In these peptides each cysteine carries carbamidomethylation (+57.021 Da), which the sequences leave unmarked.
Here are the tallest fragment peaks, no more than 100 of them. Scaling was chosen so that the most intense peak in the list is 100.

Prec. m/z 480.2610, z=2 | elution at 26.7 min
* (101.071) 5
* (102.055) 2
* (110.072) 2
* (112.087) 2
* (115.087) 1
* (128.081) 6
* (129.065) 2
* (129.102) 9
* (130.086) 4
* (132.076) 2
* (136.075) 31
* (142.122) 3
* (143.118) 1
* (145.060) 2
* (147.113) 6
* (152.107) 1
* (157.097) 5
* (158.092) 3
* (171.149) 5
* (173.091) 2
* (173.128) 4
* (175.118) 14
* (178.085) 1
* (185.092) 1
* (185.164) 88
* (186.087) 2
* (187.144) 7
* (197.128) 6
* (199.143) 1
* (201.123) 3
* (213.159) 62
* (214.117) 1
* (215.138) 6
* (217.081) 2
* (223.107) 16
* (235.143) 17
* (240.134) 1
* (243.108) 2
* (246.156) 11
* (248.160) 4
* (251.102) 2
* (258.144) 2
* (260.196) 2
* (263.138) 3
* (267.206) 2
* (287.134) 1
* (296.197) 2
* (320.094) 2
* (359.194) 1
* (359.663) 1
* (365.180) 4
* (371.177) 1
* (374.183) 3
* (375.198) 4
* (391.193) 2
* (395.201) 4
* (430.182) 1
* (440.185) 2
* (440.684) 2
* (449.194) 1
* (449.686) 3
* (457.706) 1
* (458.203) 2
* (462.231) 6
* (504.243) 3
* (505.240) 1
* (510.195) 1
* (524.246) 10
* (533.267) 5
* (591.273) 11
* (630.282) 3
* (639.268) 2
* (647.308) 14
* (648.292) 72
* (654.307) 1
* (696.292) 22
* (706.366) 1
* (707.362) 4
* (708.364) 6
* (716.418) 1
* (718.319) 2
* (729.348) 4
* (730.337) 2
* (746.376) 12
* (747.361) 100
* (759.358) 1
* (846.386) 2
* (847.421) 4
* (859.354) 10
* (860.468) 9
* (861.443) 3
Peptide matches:
1) VLVGSEEAR (0.99)
PTMs: none
Calculated mass: 958.5084 Da
Precursor mass error: -1.0 ppm
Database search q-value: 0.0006
From protein: Protein NEOXANTHIN-DEFICIENT 1 (Mp_1g14820, A0AAF6AQ93)
Residues: 97-105
Taxon: Marchantia polymorpha
Order not shown by the fragments: V1-L2
Peak labels: 102.055: imm E; 112.087: imm R-NH3; 129.102: internal VG-CO; 145.060: internal GS; 157.097: internal VG; 158.092: y1-NH3; 175.118: y1; 185.164: a2; 213.159: b2; 217.081: internal SE; 246.156: y2; 287.134: y5-H2O²⁺; 365.180: y7-H2O²⁺; 374.183: y7²⁺; 375.198: y3; 504.243: y4; 591.273: y5; 630.282: y6-H2O; 648.292: y6; 729.348: y7-H2O; 730.337: y7-NH3; 747.361: y7

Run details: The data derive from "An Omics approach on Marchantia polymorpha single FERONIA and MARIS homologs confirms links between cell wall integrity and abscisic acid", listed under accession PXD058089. Species: Marchantia polymorpha. Conditions of this sample: run type: fraction series; material: thallus with rhizoids; pooled conditions: Tak-1, Tak-2, Mpfer-1, Mpmri-1; extract: strong cation exchange fractionation; fraction: SCX fraction 5. Proteolysis was carried out with trypsin. The instrument in this experiment was Q Exactive Plus; ions were fragmented by HCD.